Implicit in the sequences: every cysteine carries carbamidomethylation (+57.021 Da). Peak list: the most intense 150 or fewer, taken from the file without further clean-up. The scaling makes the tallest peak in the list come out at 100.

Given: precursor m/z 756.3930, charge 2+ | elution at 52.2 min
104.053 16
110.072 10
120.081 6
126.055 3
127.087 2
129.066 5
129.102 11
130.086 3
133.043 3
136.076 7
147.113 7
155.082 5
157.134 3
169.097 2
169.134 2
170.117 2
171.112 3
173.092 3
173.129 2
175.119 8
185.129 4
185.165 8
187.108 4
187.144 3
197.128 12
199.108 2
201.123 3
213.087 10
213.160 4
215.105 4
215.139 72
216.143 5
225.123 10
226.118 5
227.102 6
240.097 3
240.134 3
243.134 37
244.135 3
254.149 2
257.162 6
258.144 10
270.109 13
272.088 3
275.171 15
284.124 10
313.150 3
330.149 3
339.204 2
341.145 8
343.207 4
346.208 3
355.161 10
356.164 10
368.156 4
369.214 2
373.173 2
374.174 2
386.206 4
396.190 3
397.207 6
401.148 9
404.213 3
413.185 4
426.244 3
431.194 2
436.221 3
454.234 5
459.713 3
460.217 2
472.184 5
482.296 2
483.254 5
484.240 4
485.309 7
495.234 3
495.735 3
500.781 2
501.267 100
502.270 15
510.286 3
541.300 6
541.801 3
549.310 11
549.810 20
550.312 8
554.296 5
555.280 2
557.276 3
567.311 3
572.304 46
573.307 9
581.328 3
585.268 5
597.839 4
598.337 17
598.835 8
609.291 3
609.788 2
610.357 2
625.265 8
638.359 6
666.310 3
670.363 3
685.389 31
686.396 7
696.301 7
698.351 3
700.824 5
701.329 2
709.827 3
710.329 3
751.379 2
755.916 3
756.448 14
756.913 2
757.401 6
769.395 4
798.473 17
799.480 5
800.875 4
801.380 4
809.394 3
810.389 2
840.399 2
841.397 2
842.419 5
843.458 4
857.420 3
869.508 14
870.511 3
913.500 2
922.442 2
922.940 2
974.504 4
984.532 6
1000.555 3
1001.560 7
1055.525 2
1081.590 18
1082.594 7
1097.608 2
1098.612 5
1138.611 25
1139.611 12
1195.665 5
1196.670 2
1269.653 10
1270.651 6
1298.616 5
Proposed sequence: EIMGPDALLAPEQK - near certain, 99%
Modifications: none
Molecular formula: C66H110N16O22S
Monoisotopic mass: 1510.7701 Da
Explained intensity: 63%
Protein: Luciferase-like domain-containing protein (FRAAL6623, Q0RBE0)
Protein positions: 172-185
Species: Frankia alni
Precursor neutral mass: 1510.771 Da
Order not shown by the fragments: E1-I2
Peak labels:
- y1, 147.113
- y2, 275.171
- y3, 404.213
- y4, 501.267
- y5, 572.304
- y6, 685.389
- y7, 798.473
- y8, 869.508
- y9, 984.532
- y10, 1081.590
- y10^2, 541.300
- y11, 1138.611
- y12, 1269.653
- b2, 243.134
- b3, 374.174
- b4, 431.194
- y1-H2O, 129.102
- y1-NH3, 130.086
- y2-H2O, 257.162
- y2-NH3, 258.144
- y3-H2O, 386.206
- y4-H2O, 483.254
- y4-NH3, 484.240
- y5-H2O, 554.296
- y5-NH3, 555.280
- b2-H2O, 225.123
- b4-H2O, 413.185
- b6-H2O, 625.265
- b7-H2O, 696.301
- b8-H2O, 809.394
- a2, 215.139
- internal GP-CO, 127.087
- internal GP, 155.082
- internal AL-CO, 157.134
- internal AP, 169.097
- internal AL, 185.129
- internal PE-CO, 199.108
- internal PD, 213.087
- internal PE, 227.102
- internal GPD, 270.109
- internal PDA, 284.124
- internal GPDA, 341.145
- internal PEQ, 355.161
- internal PDAL, 397.207
- internal MGPD, 401.148
- internal PDALLA, 581.328
- M immonium, 104.053
- a2 isotope, 216.143
- b2 isotope, 244.135
- y4 isotope, 502.270
- y10^2 isotope, 541.801
- y5 isotope, 573.307
- y6 isotope, 686.396
- y7 isotope, 799.480
- y8 isotope, 870.511
- y10 isotope, 1082.594
- y11 isotope, 1139.611
- y12 isotope, 1270.651

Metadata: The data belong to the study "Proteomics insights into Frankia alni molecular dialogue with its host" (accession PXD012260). Organism(s): Frankia alni ACN14a. Conditions of this sample: strain: ACN14a. Proteins were cut into peptides with trypsin. Data were collected on Q Exactive.